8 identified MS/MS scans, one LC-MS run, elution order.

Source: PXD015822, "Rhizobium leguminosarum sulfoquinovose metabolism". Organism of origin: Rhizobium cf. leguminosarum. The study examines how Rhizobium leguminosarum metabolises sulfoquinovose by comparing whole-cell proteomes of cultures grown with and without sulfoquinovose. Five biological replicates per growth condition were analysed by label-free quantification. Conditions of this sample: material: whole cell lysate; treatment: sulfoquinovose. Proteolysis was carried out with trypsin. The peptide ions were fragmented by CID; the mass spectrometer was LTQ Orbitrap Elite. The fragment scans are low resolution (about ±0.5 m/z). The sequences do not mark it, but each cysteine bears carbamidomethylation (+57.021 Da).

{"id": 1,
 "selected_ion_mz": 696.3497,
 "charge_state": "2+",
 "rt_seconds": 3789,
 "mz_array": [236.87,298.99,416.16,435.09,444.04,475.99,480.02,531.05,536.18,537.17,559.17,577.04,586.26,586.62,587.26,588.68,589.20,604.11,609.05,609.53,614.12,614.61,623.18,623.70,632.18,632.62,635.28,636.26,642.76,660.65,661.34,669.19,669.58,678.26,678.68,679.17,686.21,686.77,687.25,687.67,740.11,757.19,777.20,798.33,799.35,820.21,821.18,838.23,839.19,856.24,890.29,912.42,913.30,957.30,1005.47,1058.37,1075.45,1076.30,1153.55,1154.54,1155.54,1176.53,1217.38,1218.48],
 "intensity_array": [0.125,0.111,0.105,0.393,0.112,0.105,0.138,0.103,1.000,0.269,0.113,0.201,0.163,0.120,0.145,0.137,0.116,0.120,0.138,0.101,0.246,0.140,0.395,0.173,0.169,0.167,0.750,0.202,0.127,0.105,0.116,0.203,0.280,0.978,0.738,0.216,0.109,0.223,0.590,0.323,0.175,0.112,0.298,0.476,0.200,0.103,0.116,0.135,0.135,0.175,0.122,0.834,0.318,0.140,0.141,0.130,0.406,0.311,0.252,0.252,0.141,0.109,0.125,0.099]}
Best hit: AGSTYNYVTFIR
Confidence: high, 99%
Alternative assignments: none close
Mods: none; Theoretical neutral mass: 1390.6881 Da; Error: -2.3 ppm; Share of listed intensity explained: 49%; Bonds covered: 9 of 11
Peak labels: 298.99 b4-H2O | 435.09 y3 | 480.02 b5 | 536.18 y4 | 537.17 y4 M+1 | 577.04 b6-NH3 | 588.68 y9++ | 632.18 y10++ | 635.28 y5 | 636.26 y5 M+1 | 687.25 p-H2O++ | 740.11 b7-NH3 | 757.19 b7 | 798.33 y6 | 799.35 y6 M+1 | 838.23 b8-H2O | 856.24 b8 | 912.42 y7 | 913.30 y7 M+1 | 957.30 b9 | 1075.45 y8 | 1076.30 y8 M+1 | 1176.53 y9 | 1217.38 b11 | 1218.48 b11 M+1

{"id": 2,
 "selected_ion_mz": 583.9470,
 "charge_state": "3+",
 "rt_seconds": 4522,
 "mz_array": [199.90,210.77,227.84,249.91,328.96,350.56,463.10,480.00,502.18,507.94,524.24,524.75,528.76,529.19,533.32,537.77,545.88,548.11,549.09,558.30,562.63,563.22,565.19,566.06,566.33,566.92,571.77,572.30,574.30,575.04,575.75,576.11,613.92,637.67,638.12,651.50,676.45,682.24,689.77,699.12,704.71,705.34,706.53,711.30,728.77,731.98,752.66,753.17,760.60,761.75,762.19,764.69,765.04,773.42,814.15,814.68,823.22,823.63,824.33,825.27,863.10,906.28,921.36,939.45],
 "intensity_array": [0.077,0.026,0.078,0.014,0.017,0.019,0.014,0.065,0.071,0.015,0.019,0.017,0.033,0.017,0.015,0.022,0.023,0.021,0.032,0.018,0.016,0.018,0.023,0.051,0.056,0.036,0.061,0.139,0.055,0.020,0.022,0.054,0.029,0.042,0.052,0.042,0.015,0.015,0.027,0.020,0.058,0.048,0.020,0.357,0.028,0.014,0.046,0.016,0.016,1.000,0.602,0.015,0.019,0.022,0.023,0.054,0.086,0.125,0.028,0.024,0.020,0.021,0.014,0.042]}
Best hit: NLTFSLDMENHIMGK
Confidence: high, 99%
Alternative assignments: none close
Mods: none; Theoretical neutral mass: 1748.8226 Da; Error: -1.9 ppm; Share of listed intensity explained: 34%; Bonds covered: 3 of 14
Peak labels: 537.77 y9++ | 711.30 y12++ | 761.75 y13++

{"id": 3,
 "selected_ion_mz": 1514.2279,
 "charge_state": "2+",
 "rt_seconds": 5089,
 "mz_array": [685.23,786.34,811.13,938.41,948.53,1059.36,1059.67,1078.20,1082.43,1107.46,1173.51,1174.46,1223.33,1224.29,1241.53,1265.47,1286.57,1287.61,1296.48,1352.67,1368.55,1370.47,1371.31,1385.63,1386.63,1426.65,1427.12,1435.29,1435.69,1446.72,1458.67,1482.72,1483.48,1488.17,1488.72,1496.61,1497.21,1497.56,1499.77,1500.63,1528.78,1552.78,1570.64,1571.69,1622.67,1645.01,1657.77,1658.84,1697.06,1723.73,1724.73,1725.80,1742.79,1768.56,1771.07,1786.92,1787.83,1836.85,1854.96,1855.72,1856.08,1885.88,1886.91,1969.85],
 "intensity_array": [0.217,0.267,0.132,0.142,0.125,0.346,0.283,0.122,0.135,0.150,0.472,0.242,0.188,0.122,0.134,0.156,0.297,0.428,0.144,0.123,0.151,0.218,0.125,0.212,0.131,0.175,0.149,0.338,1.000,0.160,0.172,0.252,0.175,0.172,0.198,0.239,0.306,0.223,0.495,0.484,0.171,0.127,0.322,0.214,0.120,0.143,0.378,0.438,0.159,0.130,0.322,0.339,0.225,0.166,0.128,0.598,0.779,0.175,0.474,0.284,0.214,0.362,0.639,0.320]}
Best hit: GTPNLENETWVESANVINGTDTPAVAAEK
Confidence: fairly high, 90%
Alternative assignments: none close
Mods: none; Theoretical neutral mass: 3026.4469 Da; Error: -1.9 ppm; Share of listed intensity explained: 62%; Bonds covered: 12 of 28
Peak labels: 685.23 y7 | 786.34 y8 | 938.41 b9-H2O | 1059.36 y11 | 1173.51 y12 | 1174.46 y12 M+1 | 1223.33 b11-H2O | 1224.29 b11-H2O M+1 | 1241.53 b11 | 1286.57 y13 | 1352.67 b12-H2O | 1368.55 y14-NH3 | 1370.47 b12 | 1371.31 b12 M+1 | 1385.63 y14 | 1386.63 y14 M+1 | 1435.69 y27++ | 1482.72 y15-NH3 | 1499.77 y15 | 1500.63 y15 M+1 | 1528.78 b14 | 1552.78 y16-H2O | 1570.64 y16 | 1571.69 y16 M+1 | 1657.77 y17 | 1658.84 y17 M+1 | 1723.73 b16-H2O | 1724.73 b16-NH3 | 1725.80 b16-NH3 M+1 | 1786.92 y18 | 1787.83 y18 M+1 | 1836.85 b17-H2O | 1854.96 b17 | 1885.88 y19

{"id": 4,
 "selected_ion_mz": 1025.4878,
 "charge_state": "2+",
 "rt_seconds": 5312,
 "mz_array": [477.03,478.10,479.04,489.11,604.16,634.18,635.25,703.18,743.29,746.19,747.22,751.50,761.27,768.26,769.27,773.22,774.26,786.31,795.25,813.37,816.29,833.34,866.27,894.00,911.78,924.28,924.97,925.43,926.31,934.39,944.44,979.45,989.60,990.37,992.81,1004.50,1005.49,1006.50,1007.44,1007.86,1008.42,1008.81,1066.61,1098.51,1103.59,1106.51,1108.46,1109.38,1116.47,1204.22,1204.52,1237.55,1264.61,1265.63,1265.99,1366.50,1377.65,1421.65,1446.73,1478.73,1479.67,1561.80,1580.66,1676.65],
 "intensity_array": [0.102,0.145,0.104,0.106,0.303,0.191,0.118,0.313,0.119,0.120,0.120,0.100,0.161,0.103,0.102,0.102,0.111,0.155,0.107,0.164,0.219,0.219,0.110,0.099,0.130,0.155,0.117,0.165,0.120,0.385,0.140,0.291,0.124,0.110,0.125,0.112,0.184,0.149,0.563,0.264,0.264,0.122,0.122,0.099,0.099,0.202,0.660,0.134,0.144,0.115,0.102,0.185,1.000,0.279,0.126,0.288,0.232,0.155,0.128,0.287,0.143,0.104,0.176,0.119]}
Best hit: ADLGITLEMTATDSDAAAQR
Confidence: high, 99%
Alternative assignments: none close
Mods: none; Theoretical neutral mass: 2048.9684 Da; Error: -3.6 ppm; Share of listed intensity explained: 24%; Bonds covered: 9 of 19
Peak labels: 813.37 b8 | 816.29 y8-NH3 | 833.34 y8 | 934.39 y9 | 944.44 b9 | 1005.49 y10 | 1006.50 y10 M+1 | 1098.51 b11-H2O | 1106.51 y11 | 1116.47 b11 | 1237.55 y12 | 1366.50 y13 | 1479.67 y14 | 1580.66 y15 | 1676.65 b17

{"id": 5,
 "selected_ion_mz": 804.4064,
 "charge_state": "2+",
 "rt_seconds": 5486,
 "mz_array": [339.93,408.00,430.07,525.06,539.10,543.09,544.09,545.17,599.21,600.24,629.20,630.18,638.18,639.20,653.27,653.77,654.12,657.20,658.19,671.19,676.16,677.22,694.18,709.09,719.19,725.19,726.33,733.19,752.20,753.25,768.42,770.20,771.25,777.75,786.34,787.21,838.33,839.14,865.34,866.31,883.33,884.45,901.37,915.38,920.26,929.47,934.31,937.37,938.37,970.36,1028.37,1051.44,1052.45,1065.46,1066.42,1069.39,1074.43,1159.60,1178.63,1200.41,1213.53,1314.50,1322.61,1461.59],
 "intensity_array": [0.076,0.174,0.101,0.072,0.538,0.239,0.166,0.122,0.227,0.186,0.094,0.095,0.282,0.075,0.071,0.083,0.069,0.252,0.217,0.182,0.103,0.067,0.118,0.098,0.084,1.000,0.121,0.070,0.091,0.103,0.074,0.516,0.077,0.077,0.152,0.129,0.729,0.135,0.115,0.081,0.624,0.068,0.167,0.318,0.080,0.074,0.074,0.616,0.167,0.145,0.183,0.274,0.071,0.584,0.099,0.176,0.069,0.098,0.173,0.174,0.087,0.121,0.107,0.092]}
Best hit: DGEQLQVISVMNFK
Confidence: high, 99%
Alternative assignments: none close
Mods: none; Theoretical neutral mass: 1606.8025 Da; Error: -2.6 ppm; Share of listed intensity explained: 68%; Bonds covered: 11 of 13
Peak labels: 408.00 y3 | 430.07 b4 | 525.06 b5-H2O | 539.10 y4 | 543.09 b5 | 638.18 y5 | 639.20 y5 M+1 | 653.27 b6-H2O | 653.77 y11++ | 671.19 b6 | 725.19 y6 | 726.33 y6 M+1 | 752.20 b7-H2O | 753.25 b7-NH3 | 770.20 b7 | 771.25 b7 M+1 | 838.33 y7 | 839.14 y7 M+1 | 865.34 b8-H2O | 883.33 b8 | 884.45 b8 M+1 | 920.26 y8-NH3 | 937.37 y8 | 938.37 y8 M+1 | 970.36 b9 | 1051.44 b10-H2O | 1065.46 y9 | 1066.42 y9 M+1 | 1069.39 b10 | 1178.63 y10 | 1200.41 b11 | 1314.50 b12 | 1461.59 b13

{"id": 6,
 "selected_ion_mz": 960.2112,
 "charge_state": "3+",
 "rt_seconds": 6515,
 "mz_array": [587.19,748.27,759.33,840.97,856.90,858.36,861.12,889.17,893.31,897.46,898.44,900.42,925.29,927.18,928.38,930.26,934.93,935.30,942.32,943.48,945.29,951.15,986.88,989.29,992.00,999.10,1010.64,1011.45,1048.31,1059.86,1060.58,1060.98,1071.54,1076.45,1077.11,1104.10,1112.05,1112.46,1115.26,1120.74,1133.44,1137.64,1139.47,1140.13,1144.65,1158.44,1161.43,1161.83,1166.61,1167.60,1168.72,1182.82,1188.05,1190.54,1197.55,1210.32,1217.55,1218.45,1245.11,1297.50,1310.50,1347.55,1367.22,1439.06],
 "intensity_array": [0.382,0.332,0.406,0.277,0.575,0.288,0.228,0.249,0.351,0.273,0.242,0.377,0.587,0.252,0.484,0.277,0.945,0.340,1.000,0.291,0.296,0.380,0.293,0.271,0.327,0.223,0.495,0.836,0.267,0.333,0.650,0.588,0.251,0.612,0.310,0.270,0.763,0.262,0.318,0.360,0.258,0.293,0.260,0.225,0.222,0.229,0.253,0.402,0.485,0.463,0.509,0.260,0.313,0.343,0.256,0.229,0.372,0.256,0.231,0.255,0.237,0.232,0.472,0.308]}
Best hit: ALTSAVLAGLIRPQVADVNMVSAPIMIK
Confidence: high, 99%
Alternative assignments: none close
Mods: none; Theoretical neutral mass: 2877.6184 Da; Error: -2.3 ppm; Share of listed intensity explained: 42%; Bonds covered: 17 of 27
Peak labels: 759.33 y7 | 856.90 y16++ | 858.36 y8 | 897.46 b10 | 934.93 y17++ | 945.29 b19++ | 989.29 y9 | 992.00 y18++ | 1010.64 b11 | 1011.45 b20++ | 1048.31 y19++ | 1060.58 b21++ | 1076.45 y20++ | 1104.10 b22++ | 1112.05 y21++ | 1139.47 b23++ | 1166.61 b12 | 1168.72 y22++ | 1188.05 b24++ | 1297.50 y25++ | 1310.50 b26++ | 1347.55 y26++ | 1367.22 b27++

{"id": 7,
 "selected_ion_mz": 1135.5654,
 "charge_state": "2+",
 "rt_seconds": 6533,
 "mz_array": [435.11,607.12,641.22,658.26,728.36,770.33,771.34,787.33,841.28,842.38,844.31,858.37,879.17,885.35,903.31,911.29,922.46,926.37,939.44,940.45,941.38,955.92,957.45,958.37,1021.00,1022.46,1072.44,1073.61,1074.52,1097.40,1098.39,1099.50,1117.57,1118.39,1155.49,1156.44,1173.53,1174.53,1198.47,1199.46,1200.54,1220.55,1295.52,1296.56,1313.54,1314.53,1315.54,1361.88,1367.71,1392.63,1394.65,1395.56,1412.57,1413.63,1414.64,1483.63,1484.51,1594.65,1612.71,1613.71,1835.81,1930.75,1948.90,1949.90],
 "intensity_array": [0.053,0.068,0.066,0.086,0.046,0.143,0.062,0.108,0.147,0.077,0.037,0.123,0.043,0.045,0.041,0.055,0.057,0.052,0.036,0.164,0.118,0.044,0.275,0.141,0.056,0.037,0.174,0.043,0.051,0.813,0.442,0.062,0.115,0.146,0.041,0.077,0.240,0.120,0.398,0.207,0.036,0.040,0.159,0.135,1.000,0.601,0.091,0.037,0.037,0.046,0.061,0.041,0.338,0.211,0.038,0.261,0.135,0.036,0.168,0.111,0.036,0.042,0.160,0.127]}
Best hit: LVFANLEAVDTPDDYTAIFR
Confidence: high, 99%
Alternative assignments: none close
Mods: none; Theoretical neutral mass: 2269.1267 Da; Error: -4.6 ppm; Share of listed intensity explained: 86%; Bonds covered: 10 of 19
Peak labels: 435.11 y3 | 641.22 b6-NH3 | 658.26 b6 | 770.33 y6 or b7-NH3 | 787.33 b7 | 841.28 b8-NH3 | 842.38 b8-NH3 M+1 | 858.37 b8 | 885.35 y7 | 939.44 b9-H2O | 940.45 b9-NH3 | 941.38 b9-NH3 M+1 | 955.92 y17++ | 957.45 b9 | 958.37 b9 M+1 | 1072.44 b10 | 1073.61 b10 M+1 | 1097.40 y9 | 1098.39 y9 M+1 | 1155.49 b11-H2O | 1156.44 b11-NH3 | 1173.53 b11 | 1174.53 b11 M+1 | 1198.47 y10 | 1199.46 y10 M+1 | 1295.52 y11-H2O | 1296.56 y11-H2O M+1 | 1313.54 y11 | 1314.53 y11 M+1 | 1367.71 b13-H2O | 1394.65 y12-H2O | 1412.57 y12 | 1413.63 y12 M+1 | 1483.63 y13 | 1484.51 y13 M+1 | 1594.65 y14-H2O | 1612.71 y14 | 1613.71 y14 M+1 | 1835.81 b17 | 1930.75 b18-H2O | 1948.90 b18 | 1949.90 b18 M+1

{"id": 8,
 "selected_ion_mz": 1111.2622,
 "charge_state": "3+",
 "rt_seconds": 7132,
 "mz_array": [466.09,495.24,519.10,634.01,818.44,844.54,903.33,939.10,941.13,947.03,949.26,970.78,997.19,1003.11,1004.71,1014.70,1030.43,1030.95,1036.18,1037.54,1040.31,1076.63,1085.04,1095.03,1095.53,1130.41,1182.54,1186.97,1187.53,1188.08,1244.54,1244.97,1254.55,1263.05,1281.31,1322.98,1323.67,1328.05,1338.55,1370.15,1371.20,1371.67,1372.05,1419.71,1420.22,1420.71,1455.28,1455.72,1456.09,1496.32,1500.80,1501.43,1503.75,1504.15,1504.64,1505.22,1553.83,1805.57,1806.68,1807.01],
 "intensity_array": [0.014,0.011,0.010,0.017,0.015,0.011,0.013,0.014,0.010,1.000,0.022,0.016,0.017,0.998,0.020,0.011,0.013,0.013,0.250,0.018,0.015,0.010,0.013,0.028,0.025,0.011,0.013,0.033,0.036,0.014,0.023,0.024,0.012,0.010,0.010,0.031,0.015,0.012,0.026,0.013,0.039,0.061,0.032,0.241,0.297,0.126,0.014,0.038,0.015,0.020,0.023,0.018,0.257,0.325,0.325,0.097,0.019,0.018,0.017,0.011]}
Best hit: LLVPAPPGVDAIGAALAPVTFGTVEHMLFDNAK
Confidence: fairly high, 90%
Alternative assignments: none close
Mods: none; Theoretical neutral mass: 3330.7686 Da; Error: -1.2 ppm; Share of listed intensity explained: 63%; Bonds covered: 9 of 32
Peak labels: 947.03 y28+++ | 1003.11 y30+++ | 1036.18 y31+++ | 1095.03 y21++ | 1187.53 y23++ | 1244.97 y24++ | 1322.98 y26++ | 1371.67 y27++ | 1420.22 y28++ | 1500.80 b30++ | 1504.15 y30++